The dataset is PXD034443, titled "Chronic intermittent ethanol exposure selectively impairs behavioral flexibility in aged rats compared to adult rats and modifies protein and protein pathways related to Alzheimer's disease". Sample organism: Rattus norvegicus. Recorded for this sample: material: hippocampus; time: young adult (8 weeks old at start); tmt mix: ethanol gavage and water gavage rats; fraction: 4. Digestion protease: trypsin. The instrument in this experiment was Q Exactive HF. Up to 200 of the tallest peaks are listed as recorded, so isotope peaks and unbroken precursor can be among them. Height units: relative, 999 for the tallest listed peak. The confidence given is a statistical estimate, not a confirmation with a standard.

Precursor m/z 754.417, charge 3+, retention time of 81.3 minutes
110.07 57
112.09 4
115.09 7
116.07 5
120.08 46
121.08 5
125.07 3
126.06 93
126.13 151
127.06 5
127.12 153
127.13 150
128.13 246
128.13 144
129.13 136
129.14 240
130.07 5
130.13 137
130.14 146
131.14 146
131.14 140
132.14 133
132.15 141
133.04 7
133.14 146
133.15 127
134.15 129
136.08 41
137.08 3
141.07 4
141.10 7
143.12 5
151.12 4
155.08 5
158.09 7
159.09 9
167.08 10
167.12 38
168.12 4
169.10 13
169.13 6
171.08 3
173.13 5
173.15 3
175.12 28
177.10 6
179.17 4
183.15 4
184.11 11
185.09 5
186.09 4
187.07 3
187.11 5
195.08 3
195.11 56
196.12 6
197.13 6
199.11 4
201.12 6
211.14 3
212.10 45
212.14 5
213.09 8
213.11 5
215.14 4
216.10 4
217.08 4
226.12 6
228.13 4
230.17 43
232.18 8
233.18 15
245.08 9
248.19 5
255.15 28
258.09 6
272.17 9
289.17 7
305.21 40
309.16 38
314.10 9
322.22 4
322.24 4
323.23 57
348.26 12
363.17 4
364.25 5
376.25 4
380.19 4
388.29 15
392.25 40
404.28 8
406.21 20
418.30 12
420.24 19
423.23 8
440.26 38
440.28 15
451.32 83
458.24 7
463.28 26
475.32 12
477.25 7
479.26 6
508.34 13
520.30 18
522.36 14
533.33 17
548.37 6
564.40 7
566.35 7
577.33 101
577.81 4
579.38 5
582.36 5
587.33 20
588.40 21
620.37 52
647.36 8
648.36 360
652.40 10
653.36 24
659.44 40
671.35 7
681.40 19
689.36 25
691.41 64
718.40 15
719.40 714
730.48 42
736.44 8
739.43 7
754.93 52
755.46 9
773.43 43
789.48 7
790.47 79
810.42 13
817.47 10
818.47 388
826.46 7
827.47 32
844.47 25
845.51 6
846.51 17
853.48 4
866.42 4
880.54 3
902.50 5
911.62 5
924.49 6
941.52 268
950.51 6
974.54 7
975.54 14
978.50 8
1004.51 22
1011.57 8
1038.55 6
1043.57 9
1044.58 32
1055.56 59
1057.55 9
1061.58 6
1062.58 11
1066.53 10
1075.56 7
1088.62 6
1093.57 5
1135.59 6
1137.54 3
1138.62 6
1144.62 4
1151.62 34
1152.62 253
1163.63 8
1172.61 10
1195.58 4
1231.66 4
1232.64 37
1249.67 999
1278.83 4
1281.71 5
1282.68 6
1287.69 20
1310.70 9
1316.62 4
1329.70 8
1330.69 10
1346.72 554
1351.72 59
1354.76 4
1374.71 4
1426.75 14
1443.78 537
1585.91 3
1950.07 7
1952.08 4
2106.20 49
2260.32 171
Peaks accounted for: 1249.67 y12, 719.40 b6, 1346.72 y13, 1443.78 y14, 818.47 b7, 648.36 b5, 941.52 y9, 1152.62 y11, 128.13 reporter, 129.14 reporter, 127.12 reporter, 126.13 reporter, 127.13 reporter, 131.14 reporter, 130.14 reporter, 133.14 reporter, 128.13 reporter, 132.15 reporter, 131.14 reporter, 130.13 reporter, 129.13 reporter, 132.14 reporter, 134.15 reporter, 133.15 reporter, 577.33 b4, 790.47 a7, 691.41 a6, 1055.56 y10, 195.11 int. PP, 620.37 a5, 120.08 immonium F, 212.10 int. PN, 773.43 y7, 392.25 b1, 305.21 tag ion, 440.26 y4, 309.16 int. PPN, 167.12 int. PP-CO, 1232.64 y12-NH3, 255.15 y2-NH3, 175.12 y1, 463.28 b2, 844.47 y8, 406.21 int. PPPN, 587.33 y5, 520.30 b3, 1426.75 y14-NH3, 169.10 int. PA, 184.11 int. PN-CO, 272.17 y2, 423.23 y4-NH3, 1329.70 y13-NH3, 158.09 y1-NH3, 826.46 y8-H2O, 141.10 int. PA-CO, 477.25 int. PPNPA, 479.26 int. PNPAV, 1135.59 y11-NH3, 197.13 int. VP, 924.49 y9-NH3, 169.13 int. VP-CO, 196.12 int. PP 13C, 364.25 a1, 187.11 int. VS, 121.08 immonium F 13C, 213.11 int. PN 13C, 112.09 immonium R-NH3, 380.19 int. PNPA, 168.12 int. PP-CO 13C, 186.09 int. AGG, 1231.66 y12-H2O
Likeliest peptide: [+304.2071]-SAGGAAVPPPPNPAVSFPAPR
ID confidence: 99%
Modified residues: a TMTpro tag on the N-terminus
Calculated mass: 2260.2289 Da
Protein match: Mal, T-cell differentiation protein 2 (Mal2, A0ABK0LCG0)
Location: 2-22
Protein's organism: Rattus norvegicus
Measured neutral mass: 2260.229 Da
Order taken from the database: V15-S16, P18-A19